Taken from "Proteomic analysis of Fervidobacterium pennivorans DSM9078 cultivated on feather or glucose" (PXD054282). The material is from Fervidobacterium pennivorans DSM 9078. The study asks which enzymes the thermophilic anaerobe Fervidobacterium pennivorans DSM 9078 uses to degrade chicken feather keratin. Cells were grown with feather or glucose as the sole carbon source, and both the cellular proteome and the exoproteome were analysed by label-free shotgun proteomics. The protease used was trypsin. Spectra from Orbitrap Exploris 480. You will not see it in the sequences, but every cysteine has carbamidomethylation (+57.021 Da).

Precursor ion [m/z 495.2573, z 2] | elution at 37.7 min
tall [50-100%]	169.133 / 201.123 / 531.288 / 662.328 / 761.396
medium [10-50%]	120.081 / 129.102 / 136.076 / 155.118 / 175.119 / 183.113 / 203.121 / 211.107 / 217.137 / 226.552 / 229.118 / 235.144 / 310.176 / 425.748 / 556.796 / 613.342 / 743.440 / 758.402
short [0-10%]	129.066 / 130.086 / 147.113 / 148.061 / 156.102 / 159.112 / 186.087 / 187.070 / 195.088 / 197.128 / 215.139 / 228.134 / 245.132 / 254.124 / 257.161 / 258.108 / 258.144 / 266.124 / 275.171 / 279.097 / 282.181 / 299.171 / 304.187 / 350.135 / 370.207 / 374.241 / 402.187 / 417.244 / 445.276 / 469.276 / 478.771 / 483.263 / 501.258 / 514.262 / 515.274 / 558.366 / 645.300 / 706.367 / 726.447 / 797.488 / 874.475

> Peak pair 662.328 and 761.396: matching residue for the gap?
For a gap of 99.068, the match is valine (V), with residue mass 99.068.

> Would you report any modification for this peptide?
Nope.

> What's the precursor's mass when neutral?
It comes to 988.500 Da, via (m/z − 1.00728) × 2.

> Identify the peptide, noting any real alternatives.
EVVMNRLE
Confidence: firm, 99%

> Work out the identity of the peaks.
148.061: y1, 417.244: y3, 531.288: y4, 662.328: y5, 761.396: y6, 229.118: b2, 514.262: y4-NH3, 645.300: y5-NH3, 211.107: b2-H2O, 310.176: b3-H2O, 201.123: a2, 501.258: internal VMNR, 515.274: internal MNRL

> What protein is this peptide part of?
Fructose-1,6-bisphosphate aldolase, class II (Ferpe_0489, H9UAT4), residues 296 to 303.

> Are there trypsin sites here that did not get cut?
It contains 1, located after R6.

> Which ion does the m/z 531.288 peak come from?
Ion y4 is the peak at m/z 531.288: the last 4 residues (NRLE), charge 1+.

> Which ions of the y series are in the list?
y1, y3, y4, y5 and y6.